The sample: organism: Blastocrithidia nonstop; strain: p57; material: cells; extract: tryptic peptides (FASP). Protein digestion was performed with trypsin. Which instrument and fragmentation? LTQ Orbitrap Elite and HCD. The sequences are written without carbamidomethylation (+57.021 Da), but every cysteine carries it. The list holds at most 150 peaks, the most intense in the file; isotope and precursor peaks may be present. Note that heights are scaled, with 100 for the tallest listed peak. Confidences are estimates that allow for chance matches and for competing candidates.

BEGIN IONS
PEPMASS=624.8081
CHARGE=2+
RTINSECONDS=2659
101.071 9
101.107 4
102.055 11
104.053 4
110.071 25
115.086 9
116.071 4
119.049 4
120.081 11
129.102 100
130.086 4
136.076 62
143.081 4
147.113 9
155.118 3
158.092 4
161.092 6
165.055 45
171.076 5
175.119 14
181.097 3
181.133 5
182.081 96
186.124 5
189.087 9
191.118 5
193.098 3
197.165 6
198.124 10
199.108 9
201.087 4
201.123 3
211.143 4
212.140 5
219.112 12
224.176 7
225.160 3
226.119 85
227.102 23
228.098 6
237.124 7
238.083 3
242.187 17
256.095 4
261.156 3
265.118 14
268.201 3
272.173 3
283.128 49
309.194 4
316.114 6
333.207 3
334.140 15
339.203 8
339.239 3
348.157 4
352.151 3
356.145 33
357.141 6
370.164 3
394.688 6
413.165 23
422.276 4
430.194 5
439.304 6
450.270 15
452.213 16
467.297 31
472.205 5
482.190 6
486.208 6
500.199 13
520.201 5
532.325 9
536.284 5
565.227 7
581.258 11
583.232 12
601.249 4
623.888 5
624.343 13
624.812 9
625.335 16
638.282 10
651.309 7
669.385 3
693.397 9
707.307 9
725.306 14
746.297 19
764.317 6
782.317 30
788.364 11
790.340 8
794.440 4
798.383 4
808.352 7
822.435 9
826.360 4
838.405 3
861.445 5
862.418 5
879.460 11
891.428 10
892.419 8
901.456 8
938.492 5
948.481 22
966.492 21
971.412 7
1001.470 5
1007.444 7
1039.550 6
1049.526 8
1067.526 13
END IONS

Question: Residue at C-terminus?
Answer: Y = tyrosine.

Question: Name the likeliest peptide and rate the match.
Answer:
* KLPQPEEGSTY (prob. 99%)

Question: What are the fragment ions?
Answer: 101.071: immonium Q; 101.107: a1; 102.055: immonium E; 136.076: immonium Y; 182.081: y1; 224.176: b2-H2O; 225.160: b2-NH3; 242.187: b2; 265.118: y2-H2O; 283.128: y2; 316.114: internal EEG; 339.203: internal LPQ; 339.239: b3; 352.151: y3-H2O; 356.145: internal PEE; 370.164: y3; 413.165: internal PEEG; 439.304: a4; 450.270: b4-NH3; 452.213: internal PQPE; 467.297: b4; 500.199: internal PEEGS; 581.258: internal PQPEE; 601.249: internal PEEGST; 624.812: prec++; 638.282: internal PQPEEG; 693.397: b6; 764.317: y7-H2O; 782.317: y7; 794.440: a7; 822.435: b7; 861.445: b8-H2O; 862.418: b8-NH3; 879.460: b8; 938.492: a9; 948.481: b9-H2O; 966.492: b9; 1007.444: y9; 1049.526: b10-H2O; 1067.526: b10

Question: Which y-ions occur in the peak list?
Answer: y1, y2, y3, y7 and y9.

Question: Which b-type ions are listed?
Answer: b2, b3, b4, b6, b7, b8, b9 and b10.